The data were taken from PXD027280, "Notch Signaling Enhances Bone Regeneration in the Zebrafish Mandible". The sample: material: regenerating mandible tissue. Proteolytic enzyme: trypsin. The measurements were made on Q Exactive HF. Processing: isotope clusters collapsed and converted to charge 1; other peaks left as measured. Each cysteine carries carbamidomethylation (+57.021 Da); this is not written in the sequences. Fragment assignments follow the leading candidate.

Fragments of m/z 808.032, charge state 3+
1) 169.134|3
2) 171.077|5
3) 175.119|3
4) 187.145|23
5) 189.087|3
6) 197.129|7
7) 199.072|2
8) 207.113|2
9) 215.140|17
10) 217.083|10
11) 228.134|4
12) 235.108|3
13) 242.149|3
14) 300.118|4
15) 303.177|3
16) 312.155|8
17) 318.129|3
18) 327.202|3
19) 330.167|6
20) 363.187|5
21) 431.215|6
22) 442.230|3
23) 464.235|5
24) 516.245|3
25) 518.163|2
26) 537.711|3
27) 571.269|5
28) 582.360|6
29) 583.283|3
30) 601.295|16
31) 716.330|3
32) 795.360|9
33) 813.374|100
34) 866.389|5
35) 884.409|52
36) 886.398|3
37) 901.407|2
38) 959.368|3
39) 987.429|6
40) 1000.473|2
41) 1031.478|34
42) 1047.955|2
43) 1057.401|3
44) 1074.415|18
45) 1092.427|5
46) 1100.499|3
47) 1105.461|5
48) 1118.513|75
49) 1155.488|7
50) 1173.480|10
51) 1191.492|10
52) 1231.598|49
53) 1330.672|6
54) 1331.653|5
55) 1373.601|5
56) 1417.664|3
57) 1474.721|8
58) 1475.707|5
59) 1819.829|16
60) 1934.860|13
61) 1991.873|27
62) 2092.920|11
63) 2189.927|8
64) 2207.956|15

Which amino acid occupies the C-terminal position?
That is lysine (K).

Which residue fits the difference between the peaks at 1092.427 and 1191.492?
gap=99.065; residue=valine (V); residue mass=99.068

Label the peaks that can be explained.
y3 +SEK 363.187 | y4 +T 464.235 | y5 +H 601.295 | y6 +D 716.330 | y7 +P 813.374 | y8 +A 884.409 | y9 +F 1031.478 | y9^2+ 516.245 | y10 +S 1118.513 | y11 +L 1231.598 | y12 +V 1330.672 | y14 +GS 1474.721 | y17 +GCQ 1819.829 | y18 +N(deam) 1934.860 | y19 +G 1991.873 | y20 +T 2092.920 | y21 +D 2207.956 | b2 +LT 215.140 | b3 +D 330.167 | b4 +T 431.215 | b11 1092.427 | b12 +V 1191.492 | y5-H2O 583.283 | y7-H2O 795.360 | y10-H2O 1100.499 | y17-H2O^2+ 901.407 | y19-H2O^2+ 987.429 | y21-H2O 2189.927 | b2-H2O 197.129 | b3-H2O 312.155 | b11-H2O 1074.415 | b12-H2O 1173.480 | b14-H2O 1373.601 | a2 187.145 | int(TS-H2O) 171.077 | int(TS) 189.087 | int(TD-H2O) 199.072 | int(SF-CO) 207.113 | int(TD) 217.083 | int(SF) 235.108 | int(TDT-H2O) 300.118 | int(TDT) 318.129

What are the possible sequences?
  LTDTGN(deam)GCQGSVLSFAPDHTSEK (0.95)

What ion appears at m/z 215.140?
The ion observed at m/z 215.140 is b2. It represents the first 2 residues (LT), charge 1+.

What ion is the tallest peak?
The signal at m/z 813.374 corresponds to y7, namely the last 7 residues (PDHTSEK), charge 1+.

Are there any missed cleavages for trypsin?
None were missed.